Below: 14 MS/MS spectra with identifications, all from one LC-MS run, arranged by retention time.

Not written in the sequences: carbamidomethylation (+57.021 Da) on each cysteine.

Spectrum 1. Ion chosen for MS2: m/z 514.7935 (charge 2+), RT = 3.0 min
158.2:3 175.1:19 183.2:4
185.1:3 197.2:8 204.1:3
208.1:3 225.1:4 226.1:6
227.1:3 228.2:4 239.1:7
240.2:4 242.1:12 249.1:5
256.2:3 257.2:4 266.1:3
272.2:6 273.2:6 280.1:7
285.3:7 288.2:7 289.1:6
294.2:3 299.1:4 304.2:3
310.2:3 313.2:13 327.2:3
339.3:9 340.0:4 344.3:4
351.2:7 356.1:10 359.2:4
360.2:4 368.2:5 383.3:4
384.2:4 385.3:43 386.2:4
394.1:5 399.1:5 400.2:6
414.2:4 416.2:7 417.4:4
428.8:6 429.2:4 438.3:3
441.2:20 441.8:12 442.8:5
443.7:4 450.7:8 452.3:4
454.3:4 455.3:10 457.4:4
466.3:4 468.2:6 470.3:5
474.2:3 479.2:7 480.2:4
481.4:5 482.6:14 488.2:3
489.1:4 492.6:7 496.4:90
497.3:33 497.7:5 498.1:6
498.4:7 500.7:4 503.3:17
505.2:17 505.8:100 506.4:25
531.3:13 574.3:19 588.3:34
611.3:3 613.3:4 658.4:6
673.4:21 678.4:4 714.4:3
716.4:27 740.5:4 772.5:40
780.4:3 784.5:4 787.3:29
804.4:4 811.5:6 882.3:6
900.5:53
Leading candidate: KQVVASGSPR
Match confidence: confident, 99%
Also possible: none close
Calculated monoisotopic mass: 1027.5774 Da
Error: -4.9 ppm
Peak labels: p-H2O++ = 505.8; y9 = 900.5; y8 = 772.5; y7 = 673.4; y1 = 175.1; y6 = 574.3; y5 = 503.3; y9-H2O++ = 441.8; b4 = 455.3; b3 = 356.1; b3-NH3 = 339.3; y9++ = 450.7; b2-H2O = 239.1; y4 = 416.2; y2 = 272.2; y3 = 359.2; b2 = 257.2; b4-NH3 = 438.3

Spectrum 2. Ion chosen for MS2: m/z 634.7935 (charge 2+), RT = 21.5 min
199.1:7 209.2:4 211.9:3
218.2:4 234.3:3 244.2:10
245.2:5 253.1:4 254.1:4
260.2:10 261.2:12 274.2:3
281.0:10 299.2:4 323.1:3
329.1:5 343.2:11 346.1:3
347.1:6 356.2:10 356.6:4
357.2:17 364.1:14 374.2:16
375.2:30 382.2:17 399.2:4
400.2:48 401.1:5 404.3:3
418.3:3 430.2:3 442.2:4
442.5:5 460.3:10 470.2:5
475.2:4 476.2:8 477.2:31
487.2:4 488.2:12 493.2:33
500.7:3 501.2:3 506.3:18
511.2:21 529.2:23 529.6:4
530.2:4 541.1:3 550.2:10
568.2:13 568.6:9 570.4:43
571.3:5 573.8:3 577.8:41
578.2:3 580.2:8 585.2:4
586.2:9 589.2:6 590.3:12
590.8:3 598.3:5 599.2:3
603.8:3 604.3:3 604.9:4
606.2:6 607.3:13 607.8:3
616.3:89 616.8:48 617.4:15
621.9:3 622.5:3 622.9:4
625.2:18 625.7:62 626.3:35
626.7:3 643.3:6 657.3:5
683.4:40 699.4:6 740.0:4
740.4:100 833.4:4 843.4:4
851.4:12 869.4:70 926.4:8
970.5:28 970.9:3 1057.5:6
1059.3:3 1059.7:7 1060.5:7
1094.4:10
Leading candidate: GGPSTEGGPEGPAR
Match confidence: confident, 99%
Also possible: none close
Calculated monoisotopic mass: 1267.5793 Da
Error: -5.4 ppm
Peak labels: y8 = 740.4; y9 = 869.4; p-H2O++ = 625.7; y4 or b5 = 400.2; y12++ = 577.8; y7 = 683.4; y10 = 970.5; b6 or y5 = 529.2; b6-H2O or y5-H2O = 511.2; b8-H2O = 625.2; b5-H2O or y4-H2O = 382.2; b7-H2O = 568.2; b10-H2O or y9-H2O = 851.4; y3 = 343.2; b13 = 1094.4; b4-H2O = 281.0; b7 = 586.2; b11 = 926.4; b8 = 643.3; y11 = 1057.5; b4 = 299.2; a6 = 501.2

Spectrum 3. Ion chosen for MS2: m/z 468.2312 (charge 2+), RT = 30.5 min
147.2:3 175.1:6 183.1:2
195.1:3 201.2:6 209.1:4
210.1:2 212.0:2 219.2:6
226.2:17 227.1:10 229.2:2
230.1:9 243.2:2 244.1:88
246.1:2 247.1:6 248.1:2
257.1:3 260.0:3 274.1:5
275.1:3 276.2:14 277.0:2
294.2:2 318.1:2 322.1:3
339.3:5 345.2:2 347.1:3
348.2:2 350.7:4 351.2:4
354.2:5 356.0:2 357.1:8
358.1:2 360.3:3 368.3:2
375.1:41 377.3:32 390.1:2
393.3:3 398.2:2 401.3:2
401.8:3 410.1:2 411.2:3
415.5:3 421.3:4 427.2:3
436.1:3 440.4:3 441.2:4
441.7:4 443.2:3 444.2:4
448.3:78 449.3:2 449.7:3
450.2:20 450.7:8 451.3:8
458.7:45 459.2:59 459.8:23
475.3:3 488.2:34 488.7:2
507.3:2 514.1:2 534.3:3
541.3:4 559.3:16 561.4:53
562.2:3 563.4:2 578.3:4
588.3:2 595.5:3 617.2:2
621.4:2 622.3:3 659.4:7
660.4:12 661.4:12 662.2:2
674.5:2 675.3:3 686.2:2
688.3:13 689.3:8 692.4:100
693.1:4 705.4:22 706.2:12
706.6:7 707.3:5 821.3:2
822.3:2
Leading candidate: DQMLATTR
Match confidence: confident, 99%
Also possible: none close
Calculated monoisotopic mass: 934.4542 Da
Error: -6.8 ppm
Peak labels: y6 = 692.4; b2 = 244.1; y4 = 448.3; p-H2O++ = 459.2; y5 = 561.4; b3 = 375.1; b4 = 488.2; y3 = 377.3; b2-H2O = 226.2; b5 = 559.3; y2 = 276.2; b6 = 660.4; b3-H2O = 357.1; y1 = 175.1; b5-H2O = 541.3; a3 = 347.1; y5 isotope = 562.2; y4 isotope = 449.3

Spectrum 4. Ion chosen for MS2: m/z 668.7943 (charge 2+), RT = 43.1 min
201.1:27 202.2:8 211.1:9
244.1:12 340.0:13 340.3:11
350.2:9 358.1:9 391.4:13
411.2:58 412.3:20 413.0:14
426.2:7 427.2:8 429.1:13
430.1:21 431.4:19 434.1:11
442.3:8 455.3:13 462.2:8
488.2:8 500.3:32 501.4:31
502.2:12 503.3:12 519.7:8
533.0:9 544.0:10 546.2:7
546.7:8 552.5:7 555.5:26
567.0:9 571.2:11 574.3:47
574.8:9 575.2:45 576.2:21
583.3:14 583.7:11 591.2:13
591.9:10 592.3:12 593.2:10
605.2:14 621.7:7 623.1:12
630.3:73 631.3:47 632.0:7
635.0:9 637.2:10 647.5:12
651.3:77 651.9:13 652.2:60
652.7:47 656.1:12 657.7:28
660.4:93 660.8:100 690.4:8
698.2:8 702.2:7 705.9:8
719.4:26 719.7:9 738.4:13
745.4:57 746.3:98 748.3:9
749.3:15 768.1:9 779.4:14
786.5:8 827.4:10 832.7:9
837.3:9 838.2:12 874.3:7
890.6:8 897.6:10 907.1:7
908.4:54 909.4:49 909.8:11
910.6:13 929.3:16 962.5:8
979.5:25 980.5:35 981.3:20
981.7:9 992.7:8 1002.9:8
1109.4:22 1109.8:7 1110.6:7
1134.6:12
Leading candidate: EVEAYDPAADEK
Match confidence: confident, 99%
Also possible: none close
Calculated monoisotopic mass: 1335.5830 Da
Error: -6.7 ppm
Peak labels: y6 = 630.3; b4-H2O = 411.2; y7 = 745.4; y8 = 908.4; b5-H2O = 574.3; a2 = 201.1; y9 = 979.5; b4-H2O isotope = 412.3; y3 = 391.4; b4 = 429.1; b3-H2O = 340.3; b2-H2O = 211.1; b3 = 358.1; b7-H2O = 786.5; y4 = 462.2; y9-NH3 = 962.5

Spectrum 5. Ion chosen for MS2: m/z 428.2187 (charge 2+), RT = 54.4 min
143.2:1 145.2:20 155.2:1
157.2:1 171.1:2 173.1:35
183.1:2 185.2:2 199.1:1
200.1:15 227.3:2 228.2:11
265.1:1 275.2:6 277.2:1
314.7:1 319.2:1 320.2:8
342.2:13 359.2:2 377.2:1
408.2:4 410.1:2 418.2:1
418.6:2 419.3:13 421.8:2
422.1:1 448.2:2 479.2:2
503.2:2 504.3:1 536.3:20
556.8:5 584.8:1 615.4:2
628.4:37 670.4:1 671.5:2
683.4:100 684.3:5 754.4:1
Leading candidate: TAFGAFGGK
Match confidence: confident, 99%
Also possible: none close
Calculated monoisotopic mass: 854.4287 Da
Error: -6.8 ppm
Peak labels: y7 = 683.4; b2 = 173.1; y6 = 536.3; a2 = 145.2; p-H2O++ = 419.3; y7++ = 342.2; b3 = 320.2; y7 isotope = 684.3; y4 = 408.2; y5 = 479.2

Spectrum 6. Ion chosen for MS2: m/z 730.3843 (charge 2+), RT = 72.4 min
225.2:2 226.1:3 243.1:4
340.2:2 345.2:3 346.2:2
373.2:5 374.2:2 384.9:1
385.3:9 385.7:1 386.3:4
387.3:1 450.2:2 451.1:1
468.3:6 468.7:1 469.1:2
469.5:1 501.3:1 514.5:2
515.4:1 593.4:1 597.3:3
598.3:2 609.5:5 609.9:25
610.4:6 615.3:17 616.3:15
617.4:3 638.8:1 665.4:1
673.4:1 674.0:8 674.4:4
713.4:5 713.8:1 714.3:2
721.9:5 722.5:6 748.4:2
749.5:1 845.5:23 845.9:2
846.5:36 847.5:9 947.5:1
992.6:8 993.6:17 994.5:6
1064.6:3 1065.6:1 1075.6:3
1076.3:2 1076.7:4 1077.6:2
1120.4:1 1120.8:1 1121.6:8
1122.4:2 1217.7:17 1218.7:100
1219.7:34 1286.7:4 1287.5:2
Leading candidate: GGKPGAFPSFEPIR
Match confidence: confident, 99%
Also possible: none close
Calculated monoisotopic mass: 1458.7619 Da
Error: -5.4 ppm
Peak labels: y7 = 845.5; b7 = 615.3; y11 = 1217.7; y3 = 385.3; y8 = 992.6; b6 = 468.3; y11++ = 609.5; b3 = 243.1; b11 = 1075.6; b7-H2O = 597.3; b3-NH3 = 226.1; b6-H2O = 450.2; b3-H2O = 225.2; b4 = 340.2; y6 = 748.4

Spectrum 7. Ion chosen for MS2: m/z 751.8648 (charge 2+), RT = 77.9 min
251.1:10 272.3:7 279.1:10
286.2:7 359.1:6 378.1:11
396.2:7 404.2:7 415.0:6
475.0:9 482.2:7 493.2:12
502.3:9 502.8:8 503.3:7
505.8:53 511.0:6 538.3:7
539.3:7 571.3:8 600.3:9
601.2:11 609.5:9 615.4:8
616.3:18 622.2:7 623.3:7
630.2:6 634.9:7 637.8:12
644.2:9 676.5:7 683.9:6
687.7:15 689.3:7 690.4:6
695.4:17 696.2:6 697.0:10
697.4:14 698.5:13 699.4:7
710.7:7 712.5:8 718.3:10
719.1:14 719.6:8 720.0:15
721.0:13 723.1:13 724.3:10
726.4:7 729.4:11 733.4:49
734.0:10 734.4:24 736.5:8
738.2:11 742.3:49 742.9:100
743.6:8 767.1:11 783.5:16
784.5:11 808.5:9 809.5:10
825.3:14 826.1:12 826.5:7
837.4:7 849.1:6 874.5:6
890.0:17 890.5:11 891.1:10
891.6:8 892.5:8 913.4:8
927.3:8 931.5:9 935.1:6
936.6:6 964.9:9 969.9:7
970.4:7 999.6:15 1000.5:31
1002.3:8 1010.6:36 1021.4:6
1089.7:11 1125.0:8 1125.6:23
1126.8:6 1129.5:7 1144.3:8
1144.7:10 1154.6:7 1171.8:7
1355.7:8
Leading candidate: MFVDPPAESGLPSR
Match confidence: confident, 99%
Also possible: none close
Calculated monoisotopic mass: 1501.7235 Da
Error: -5.6 ppm
Peak labels: p-H2O++ = 742.9; y10++ = 505.8; y10 = 1010.6; y11 = 1125.6; y6 = 616.3; b4 = 493.2; b3 = 378.1; b2 = 279.1; a2 = 251.1; y9 = 913.4; y3 = 359.1

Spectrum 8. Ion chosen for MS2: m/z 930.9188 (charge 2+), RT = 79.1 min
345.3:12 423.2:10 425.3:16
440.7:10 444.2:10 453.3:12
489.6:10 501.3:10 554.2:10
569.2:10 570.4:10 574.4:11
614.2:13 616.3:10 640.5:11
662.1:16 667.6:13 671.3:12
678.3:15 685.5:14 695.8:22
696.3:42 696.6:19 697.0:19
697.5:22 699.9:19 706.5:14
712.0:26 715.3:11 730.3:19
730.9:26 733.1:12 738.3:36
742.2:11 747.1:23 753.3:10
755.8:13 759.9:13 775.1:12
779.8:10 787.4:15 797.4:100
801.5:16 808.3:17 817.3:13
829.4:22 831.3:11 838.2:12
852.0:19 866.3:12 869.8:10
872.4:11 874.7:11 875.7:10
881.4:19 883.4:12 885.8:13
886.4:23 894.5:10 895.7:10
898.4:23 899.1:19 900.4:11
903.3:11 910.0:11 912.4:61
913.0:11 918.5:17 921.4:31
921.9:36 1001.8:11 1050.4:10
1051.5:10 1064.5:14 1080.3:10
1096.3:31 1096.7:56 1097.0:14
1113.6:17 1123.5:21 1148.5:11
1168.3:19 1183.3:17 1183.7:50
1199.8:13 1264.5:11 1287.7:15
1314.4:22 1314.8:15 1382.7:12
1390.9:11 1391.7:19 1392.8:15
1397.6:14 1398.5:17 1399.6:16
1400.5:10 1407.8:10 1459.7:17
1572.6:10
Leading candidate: VGADGFMSPSDPMSAVHR
Match confidence: confident, 99%
Also possible: none close
Calculated monoisotopic mass: 1859.8295 Da
Error: -3.4 ppm
Peak labels: y7 = 797.4; y8 = 912.4; y10 = 1096.7; y11 = 1183.7; p-H2O++ = 921.9; y12 = 1314.4; y17++ = 881.4; b7 = 678.3; b11 = 1064.5; y14++ = 759.9; y5 = 569.2

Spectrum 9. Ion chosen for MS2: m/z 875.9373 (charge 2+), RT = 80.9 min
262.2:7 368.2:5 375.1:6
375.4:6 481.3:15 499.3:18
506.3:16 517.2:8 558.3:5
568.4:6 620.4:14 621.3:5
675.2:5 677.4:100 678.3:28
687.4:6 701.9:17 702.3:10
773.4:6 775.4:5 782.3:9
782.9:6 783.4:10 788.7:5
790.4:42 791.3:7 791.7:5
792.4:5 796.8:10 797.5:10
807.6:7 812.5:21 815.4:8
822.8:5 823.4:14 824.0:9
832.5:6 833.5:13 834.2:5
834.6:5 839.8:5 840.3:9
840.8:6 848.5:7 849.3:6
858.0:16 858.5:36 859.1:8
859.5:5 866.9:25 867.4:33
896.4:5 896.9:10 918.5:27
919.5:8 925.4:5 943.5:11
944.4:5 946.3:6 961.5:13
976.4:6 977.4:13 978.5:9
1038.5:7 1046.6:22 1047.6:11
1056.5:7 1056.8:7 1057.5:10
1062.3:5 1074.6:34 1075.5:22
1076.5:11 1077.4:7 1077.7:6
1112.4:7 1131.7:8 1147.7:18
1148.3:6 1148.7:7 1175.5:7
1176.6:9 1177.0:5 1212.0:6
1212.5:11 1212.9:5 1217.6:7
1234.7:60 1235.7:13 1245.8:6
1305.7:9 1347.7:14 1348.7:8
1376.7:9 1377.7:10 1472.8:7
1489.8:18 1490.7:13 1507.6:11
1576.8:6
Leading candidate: SASGTLSTQQIGNMISR
Match confidence: confident, 99%
Also possible: none close
Calculated monoisotopic mass: 1749.8679 Da
Error: -4.5 ppm
Peak labels: y6 = 677.4; y11 = 1234.7; y7 = 790.4; b11 = 1074.6; p-H2O++ = 867.4; y6 isotope = 678.3; y8 = 918.5; b11 isotope = 1075.5; y9 = 1046.6; b6-H2O = 499.3; y10 = 1147.7; b15 = 1489.8; y4 = 506.3; y5 = 620.4; y12 = 1347.7; y16-H2O++ = 823.4; b9 = 833.5; y11 isotope = 1235.7; b15 isotope = 1490.7; b10 = 961.5; b10-H2O = 943.5; y9 isotope = 1047.6; b11-NH3 = 1057.5; b14 isotope = 1377.7; b14 = 1376.7; b9-H2O = 815.4; y12 isotope = 1348.7; b12 = 1131.7; y8 isotope = 919.5; b6 = 517.2; y2 = 262.2; y7 isotope = 791.3; b15-NH3 = 1472.8; b16 = 1576.8; y7-NH3 = 773.4; y3 = 375.1; b13 = 1245.8; y16++ = 832.5; b8-H2O = 687.4; y5 isotope = 621.3

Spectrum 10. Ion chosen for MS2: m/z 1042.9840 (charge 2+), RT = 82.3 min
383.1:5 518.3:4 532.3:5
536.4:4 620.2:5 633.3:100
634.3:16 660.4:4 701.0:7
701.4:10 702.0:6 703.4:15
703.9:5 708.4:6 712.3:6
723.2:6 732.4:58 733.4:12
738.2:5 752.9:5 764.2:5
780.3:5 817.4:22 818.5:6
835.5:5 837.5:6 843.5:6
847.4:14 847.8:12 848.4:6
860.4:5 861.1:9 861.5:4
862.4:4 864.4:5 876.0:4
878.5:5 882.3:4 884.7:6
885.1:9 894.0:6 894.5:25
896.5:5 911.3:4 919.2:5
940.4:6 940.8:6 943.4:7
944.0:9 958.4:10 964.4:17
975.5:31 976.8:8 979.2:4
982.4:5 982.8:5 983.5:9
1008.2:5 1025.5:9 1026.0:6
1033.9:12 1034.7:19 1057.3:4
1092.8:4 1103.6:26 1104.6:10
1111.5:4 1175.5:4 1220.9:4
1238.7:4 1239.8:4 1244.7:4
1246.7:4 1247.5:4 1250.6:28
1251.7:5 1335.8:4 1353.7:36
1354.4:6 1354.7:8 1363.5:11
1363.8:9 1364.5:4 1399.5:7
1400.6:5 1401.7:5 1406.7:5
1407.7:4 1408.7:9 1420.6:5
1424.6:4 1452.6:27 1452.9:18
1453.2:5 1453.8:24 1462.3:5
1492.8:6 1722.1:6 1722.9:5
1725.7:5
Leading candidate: AGSFETELFKQDVPGGCSR
Match confidence: confident, 99%
Also possible: none close
Calculated monoisotopic mass: 2083.9633 Da
Error: -4.7 ppm
Peak labels: y6 = 633.3; y7 = 732.4; b12 = 1353.7; y9 = 975.5; y11 = 1250.6; y10 = 1103.6; b8-H2O = 817.4; b13 = 1452.9; y6 isotope = 634.3; y8 = 847.4; p-H2O++ = 1033.9; y7 isotope = 733.4; y9-NH3 = 958.4; y10 isotope = 1104.6; y12 = 1363.8; b8-H2O isotope = 818.5; y13 = 1492.8; y11 isotope = 1251.7; b9 = 982.4; b8 = 835.5; y5 = 536.4; y5-H2O = 518.3; b11 = 1238.7

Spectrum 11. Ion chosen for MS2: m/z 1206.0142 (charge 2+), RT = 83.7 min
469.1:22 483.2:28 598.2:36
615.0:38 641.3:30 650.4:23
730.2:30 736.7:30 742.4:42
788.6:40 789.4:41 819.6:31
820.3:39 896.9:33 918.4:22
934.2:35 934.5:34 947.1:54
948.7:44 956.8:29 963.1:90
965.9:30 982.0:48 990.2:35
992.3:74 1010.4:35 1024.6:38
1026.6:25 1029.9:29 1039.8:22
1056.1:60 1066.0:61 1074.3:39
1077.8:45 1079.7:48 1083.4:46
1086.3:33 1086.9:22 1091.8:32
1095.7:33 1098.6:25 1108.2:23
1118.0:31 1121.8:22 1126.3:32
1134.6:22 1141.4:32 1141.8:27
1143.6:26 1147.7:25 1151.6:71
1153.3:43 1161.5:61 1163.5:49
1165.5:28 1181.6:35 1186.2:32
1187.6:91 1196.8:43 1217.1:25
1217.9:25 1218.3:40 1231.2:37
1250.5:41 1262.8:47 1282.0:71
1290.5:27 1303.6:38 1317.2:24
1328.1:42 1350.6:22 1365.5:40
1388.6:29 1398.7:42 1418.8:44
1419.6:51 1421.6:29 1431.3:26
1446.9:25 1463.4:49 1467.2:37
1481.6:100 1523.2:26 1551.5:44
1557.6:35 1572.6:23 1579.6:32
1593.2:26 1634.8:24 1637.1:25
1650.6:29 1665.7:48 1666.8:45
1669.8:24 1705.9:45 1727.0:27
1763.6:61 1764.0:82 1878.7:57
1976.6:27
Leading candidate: SRLEECLGSEEECAIDEADAK
Match confidence: confident, 99%
Also possible: none close
Calculated monoisotopic mass: 2410.0264 Da
Error: -5.2 ppm
Peak labels: y9 = 992.3; b10 = 1161.5; b15 = 1763.6; b16 = 1878.7; b12 = 1419.6; p-H2O++ = 1196.8; y11 = 1250.5; b5-NH3 = 598.2; b13 = 1579.6; b14 = 1650.6; b11 = 1290.5; b10-H2O = 1143.6; b4-NH3 = 469.1

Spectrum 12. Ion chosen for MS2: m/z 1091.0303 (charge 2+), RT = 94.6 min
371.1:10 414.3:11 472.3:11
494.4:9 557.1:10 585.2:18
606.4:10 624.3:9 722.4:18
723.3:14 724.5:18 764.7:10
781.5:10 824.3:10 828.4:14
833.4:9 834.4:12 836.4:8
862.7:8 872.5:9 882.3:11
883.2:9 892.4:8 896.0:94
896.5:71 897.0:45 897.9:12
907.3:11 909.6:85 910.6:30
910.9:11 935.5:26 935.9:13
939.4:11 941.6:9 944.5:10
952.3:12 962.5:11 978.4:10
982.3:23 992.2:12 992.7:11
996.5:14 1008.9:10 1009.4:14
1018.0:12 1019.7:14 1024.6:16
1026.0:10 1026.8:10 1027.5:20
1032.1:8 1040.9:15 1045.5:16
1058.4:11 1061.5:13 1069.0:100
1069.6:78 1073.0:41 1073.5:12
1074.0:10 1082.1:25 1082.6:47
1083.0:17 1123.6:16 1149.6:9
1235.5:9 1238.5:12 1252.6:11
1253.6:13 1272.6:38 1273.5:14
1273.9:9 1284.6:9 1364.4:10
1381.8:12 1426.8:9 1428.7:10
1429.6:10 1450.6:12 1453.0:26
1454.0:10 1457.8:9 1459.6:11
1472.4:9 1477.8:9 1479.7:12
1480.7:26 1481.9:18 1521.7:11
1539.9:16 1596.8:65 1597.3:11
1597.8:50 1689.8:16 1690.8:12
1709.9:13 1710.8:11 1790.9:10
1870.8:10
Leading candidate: TPLCIGSAEEVDRFNTMLK
Match confidence: confident, 99%
Also possible: none close
Calculated monoisotopic mass: 2180.0606 Da
Error: -6.7 ppm
Peak labels: b16++ = 896.0; y7 = 909.6; y14 = 1596.8; b12 = 1272.6; y7 isotope = 910.6; y16++ = 935.5; p-H2O++ = 1082.1; b5 = 585.2; y9 = 1123.6; y13 = 1539.9; y8 = 1024.6; b15 = 1689.8; b12 isotope = 1273.5; y15 = 1709.9; b15 isotope = 1690.8; y17++ = 992.2; y11 = 1381.8; b10 = 1058.4; b4 = 472.3; y15 isotope = 1710.8; y10 = 1252.6; y5 = 606.4; b16 = 1790.9; b13 isotope = 1429.6; b13 = 1428.7; b6-H2O = 624.3

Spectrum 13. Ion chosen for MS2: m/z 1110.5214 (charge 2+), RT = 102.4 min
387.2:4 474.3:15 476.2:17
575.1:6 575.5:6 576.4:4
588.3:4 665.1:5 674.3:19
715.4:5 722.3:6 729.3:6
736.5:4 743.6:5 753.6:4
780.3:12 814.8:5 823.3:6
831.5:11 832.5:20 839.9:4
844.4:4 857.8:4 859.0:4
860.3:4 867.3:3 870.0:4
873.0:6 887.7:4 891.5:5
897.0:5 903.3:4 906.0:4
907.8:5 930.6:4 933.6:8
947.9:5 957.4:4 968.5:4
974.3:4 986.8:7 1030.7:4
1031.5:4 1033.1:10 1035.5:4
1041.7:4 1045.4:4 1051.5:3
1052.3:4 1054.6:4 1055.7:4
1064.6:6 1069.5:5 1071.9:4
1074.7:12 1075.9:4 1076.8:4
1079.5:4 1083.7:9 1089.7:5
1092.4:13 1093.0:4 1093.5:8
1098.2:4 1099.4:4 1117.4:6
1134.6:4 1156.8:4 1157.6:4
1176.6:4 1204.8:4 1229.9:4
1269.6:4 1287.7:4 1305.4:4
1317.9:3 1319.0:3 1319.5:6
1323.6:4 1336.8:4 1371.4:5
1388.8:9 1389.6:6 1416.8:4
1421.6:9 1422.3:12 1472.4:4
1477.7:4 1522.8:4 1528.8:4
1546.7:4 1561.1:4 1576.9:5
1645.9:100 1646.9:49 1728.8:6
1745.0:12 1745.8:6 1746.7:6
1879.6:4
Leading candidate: SCEVVPACLSSADGLSLPMAR
Match confidence: confident, 98%
Also possible: none close
Calculated monoisotopic mass: 2219.0385 Da
Error: -4.6 ppm
Peak labels: y16 = 1645.9; y16 isotope = 1646.9; y6 = 674.3; b4 = 476.2; y4 = 474.3; y17 = 1745.0; b17-H2O = 1728.8; a7 = 715.4; y14 = 1477.7; b15 = 1546.7; b8 = 903.3; b15-H2O = 1528.8; y10 = 1030.7; y8 = 844.4

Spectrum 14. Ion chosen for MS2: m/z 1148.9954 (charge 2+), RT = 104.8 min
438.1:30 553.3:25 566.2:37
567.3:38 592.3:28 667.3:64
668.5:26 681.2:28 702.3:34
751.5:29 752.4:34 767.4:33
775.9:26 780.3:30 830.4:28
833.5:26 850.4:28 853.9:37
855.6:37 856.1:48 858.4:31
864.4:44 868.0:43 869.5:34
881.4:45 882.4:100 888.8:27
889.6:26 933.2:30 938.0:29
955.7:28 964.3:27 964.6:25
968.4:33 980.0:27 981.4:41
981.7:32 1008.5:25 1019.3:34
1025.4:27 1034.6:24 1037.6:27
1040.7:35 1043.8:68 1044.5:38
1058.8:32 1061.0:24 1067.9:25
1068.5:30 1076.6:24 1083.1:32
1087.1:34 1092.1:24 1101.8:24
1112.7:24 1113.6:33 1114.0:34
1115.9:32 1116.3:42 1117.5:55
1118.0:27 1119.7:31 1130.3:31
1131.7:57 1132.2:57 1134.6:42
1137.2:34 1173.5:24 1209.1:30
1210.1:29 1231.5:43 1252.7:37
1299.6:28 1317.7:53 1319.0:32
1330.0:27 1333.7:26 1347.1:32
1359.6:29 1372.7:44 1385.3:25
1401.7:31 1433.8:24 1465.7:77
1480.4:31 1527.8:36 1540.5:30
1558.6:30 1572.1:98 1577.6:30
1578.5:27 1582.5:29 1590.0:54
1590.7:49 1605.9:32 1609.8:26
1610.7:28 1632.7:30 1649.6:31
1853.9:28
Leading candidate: TTADM(+15.99)LALM(+15.99)SDAYDVTEDFR
Match confidence: probable, 90%
Also possible: none close
Calculated monoisotopic mass: 2295.9875 Da
Error: -4.9 ppm
Peak labels: y5 = 667.3; y11 = 1317.7; y7 = 881.4; y8 = 1044.5; y4 = 566.2; y13 = 1577.6; y11-H2O = 1299.6; y13 isotope = 1578.5; b8 = 833.5; y5 isotope = 668.5

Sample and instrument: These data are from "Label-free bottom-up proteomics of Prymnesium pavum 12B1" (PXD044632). Taxon: Prymnesium parvum. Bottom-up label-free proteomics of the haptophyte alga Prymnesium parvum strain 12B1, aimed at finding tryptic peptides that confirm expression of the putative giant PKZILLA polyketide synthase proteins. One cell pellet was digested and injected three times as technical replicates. Recorded for this sample: strain: 12B1; material: lyophilized cell pellet; extract: tryptic peptides (urea/SDS lysate). Protease for the digest: trypsin. Acquired on Orbitrap Fusion with CID. The fragment scans are low resolution (about ±0.5 m/z).